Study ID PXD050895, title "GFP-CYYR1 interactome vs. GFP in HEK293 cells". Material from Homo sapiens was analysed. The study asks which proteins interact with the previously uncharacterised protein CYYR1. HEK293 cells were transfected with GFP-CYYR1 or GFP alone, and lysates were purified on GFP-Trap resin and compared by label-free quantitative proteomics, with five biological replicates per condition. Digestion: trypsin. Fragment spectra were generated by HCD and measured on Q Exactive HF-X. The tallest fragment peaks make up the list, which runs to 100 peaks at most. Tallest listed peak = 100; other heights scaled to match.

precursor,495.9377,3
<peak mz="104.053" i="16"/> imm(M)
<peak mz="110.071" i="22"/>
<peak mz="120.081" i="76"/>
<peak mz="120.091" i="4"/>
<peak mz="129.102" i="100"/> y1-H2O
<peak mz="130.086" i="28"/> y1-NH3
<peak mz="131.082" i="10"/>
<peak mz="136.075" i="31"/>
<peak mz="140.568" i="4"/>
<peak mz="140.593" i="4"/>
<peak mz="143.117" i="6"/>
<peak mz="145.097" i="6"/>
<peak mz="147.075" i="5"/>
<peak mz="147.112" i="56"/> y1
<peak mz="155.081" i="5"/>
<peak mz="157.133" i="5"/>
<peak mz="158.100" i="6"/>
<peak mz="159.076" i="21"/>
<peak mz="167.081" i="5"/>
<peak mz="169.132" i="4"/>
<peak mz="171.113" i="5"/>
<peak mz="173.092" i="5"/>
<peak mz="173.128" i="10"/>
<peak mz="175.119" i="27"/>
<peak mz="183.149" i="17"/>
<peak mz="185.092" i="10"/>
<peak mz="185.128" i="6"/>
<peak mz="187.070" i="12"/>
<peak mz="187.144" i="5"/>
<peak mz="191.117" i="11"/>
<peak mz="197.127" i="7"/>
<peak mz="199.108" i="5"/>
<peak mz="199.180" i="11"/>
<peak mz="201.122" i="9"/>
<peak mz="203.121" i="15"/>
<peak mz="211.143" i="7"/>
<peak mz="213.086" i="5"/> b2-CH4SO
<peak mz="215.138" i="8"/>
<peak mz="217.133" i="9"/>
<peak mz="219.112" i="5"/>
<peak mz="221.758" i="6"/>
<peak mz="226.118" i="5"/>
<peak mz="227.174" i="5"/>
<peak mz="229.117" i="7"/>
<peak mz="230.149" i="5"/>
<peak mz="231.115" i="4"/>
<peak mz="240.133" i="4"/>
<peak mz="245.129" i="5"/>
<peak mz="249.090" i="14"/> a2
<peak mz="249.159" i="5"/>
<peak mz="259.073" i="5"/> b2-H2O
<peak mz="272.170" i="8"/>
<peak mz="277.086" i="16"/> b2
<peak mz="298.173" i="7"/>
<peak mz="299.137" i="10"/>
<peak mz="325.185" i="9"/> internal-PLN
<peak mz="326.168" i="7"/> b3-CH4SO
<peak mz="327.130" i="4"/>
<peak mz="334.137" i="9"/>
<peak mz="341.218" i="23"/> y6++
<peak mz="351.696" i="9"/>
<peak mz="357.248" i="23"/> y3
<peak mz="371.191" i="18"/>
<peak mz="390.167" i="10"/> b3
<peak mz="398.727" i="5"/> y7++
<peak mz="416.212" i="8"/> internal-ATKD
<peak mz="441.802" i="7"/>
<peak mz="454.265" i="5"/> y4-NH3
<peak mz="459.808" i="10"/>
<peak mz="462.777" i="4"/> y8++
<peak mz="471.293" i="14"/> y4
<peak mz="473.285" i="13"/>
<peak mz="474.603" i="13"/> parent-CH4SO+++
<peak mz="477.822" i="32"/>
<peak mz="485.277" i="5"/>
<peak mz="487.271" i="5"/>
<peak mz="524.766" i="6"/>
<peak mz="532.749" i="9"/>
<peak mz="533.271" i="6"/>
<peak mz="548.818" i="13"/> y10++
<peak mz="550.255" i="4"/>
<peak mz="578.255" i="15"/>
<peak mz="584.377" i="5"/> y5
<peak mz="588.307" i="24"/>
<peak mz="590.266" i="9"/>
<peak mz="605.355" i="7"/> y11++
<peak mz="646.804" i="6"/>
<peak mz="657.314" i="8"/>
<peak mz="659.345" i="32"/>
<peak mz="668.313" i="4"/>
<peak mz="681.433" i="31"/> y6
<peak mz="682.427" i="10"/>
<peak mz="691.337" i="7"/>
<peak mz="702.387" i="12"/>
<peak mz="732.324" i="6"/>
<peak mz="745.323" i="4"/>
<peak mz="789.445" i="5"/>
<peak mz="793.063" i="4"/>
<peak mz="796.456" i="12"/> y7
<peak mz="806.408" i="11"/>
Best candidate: M(+15.99)EIATKDPLNPIK
Estimated confidence: 0.99
PTMs: oxidation on M1
Chemical formula: C65H112N16O21S
Monoisotopic mass: 1484.7909 Da
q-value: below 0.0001
Taxon: Homo sapiens
Observed mass: 1484.791 Da
Likely interfering peptide: DAFADAVQR, 2+, precursor 496.74. Ions: 175.119: y1 | 187.070: b2 | 334.137: b3 | 473.285: y4 | 588.307: y5 | 659.345: y6 | 806.408: y7